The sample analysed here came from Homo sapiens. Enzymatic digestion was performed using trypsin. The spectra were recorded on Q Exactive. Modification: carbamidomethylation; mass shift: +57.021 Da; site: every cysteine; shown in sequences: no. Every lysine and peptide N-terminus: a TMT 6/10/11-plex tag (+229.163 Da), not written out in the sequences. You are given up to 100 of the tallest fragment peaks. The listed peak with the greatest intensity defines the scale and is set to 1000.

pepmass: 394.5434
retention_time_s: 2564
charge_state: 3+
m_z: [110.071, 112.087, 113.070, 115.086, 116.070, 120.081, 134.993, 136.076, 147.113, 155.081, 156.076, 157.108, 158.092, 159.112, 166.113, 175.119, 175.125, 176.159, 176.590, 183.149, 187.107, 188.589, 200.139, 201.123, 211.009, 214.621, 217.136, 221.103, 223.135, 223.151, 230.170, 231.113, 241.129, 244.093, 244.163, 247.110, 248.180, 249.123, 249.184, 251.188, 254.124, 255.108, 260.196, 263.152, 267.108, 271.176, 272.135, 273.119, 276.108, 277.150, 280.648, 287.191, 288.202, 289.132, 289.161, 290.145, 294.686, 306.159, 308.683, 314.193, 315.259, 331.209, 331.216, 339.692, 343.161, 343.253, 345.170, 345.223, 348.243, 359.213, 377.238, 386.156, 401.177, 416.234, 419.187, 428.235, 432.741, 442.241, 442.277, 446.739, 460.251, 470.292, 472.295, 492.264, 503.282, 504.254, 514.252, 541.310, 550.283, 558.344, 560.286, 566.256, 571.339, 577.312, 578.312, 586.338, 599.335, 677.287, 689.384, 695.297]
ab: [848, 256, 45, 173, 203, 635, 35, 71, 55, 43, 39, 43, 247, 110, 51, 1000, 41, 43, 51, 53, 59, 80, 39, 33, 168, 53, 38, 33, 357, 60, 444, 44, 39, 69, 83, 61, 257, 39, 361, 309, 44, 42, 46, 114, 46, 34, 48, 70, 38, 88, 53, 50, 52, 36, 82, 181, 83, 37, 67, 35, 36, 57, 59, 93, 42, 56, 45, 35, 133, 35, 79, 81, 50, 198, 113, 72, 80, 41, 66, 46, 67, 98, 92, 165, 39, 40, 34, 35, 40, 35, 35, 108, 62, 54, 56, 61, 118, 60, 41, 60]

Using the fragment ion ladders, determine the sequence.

The neutral mass of the precursor (m/z 394.5434, 3+) is 1180.608 Da.

y series, read from the C-terminus, starting from water plus a proton (19.018):
y1 175.119: +156.101 = R
y2 290.145: +115.026 = D
y3 419.187: +129.042 = E
y4 566.256: +147.069 = F
y5 695.297: +129.041 = E
Beyond the last y ion, up to the whole peptide (MH+): 486.32 = a gap consistent with R + T, after taking off the terminal +229.16

Result: <gap 486.32>EFEDR, incomplete where a mass is shown.

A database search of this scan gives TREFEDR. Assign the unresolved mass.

486.32 Da is [+229.1629]-TR, whose residues add up to 486.312.
The peptide's calculated mass is 1180.604 Da.

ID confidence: 0.99
Labelled peaks: y1 at 175.12 | y2 at 290.15 | y3 at 419.19 | y4 at 566.26 | y5 at 695.30 | b1 at 331.22 | b2^2 at 244.16 | b3^2 at 308.68 | b5^2 at 446.74 | b6^2 at 504.25 | y1-18 at 157.11 | y1-17 at 158.09 | y2-18 at 272.14 | y2-17 at 273.12 | y3-18 at 401.18 | y5-18 at 677.29 | b2-17 at 470.29 | b3-17 at 599.34 | imm R-17 at 112.09 | imm F at 120.08 | tag ion at 230.17